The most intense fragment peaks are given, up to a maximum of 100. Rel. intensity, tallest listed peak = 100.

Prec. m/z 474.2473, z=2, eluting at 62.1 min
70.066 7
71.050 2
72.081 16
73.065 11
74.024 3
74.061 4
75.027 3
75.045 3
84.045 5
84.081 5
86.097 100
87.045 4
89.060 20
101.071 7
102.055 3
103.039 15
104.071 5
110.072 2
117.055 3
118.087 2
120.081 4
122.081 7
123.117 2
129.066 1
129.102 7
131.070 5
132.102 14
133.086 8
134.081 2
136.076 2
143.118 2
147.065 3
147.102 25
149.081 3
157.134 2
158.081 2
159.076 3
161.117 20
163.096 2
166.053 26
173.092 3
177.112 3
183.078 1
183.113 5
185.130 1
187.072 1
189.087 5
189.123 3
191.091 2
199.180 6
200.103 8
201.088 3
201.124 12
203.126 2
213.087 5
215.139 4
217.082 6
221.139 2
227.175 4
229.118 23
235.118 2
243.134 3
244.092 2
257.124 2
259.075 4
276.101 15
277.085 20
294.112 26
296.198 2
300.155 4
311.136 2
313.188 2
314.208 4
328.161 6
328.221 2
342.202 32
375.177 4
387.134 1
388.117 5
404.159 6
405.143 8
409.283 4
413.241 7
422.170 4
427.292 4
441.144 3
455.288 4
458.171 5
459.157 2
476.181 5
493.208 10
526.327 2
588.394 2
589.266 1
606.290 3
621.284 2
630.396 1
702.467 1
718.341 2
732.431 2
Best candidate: LDLIAQQM[+15.9949] [0.99]
PTMs: oxidation on M8; Calculated monoisotopic mass: 946.4794 Da; Error: +0.7 ppm; Explained intensity: 53%; Cleavages seen: 6 of 7; Source protein: V-type proton ATPase subunit E 1 (ATP6V1E1, P36543); Taxon: Homo sapiens; Neutral mass: 946.480 Da
Fragment annotation: immonium Q-NH3 (84.045), immonium L/I (86.097), immonium Q (101.071), y1-CH4SO (102.055), int(IA-CO) (157.134), y1 (166.053), int(IA) (185.130), int(LI-CO) (199.180), int(AQ) (200.103), a2 (201.124), int(LI) (227.175), b2 (229.118), int(QQ) (257.124), y2-H2O (276.101), y2-NH3 (277.085), y2 (294.112), int(IAQ) (313.188), a3 (314.208), int(AQQ) (328.161), b3 (342.202), y3-H2O (404.159), y3-NH3 (405.143), int(DLIA) (413.241), y3 (422.170), a4 (427.292), b4 (455.288), y4-NH3 (476.181), y4 (493.208), b5 (526.327), y5-NH3 (589.266), y5 (606.290)

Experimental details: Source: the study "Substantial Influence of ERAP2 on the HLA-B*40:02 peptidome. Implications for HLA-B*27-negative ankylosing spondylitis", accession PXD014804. Sample: Homo sapiens. Conditions of this sample: strain: HMy2.C1R transfected with HLA-B*40:02; material: B lymphoblastoid cells; extract: HLA class I-bound peptides (W6/32 immunoaffinity, acid elution). Data were acquired on peptides that had not been treated with a protease. MS instrument: Q Exactive | fragmentation: HCD.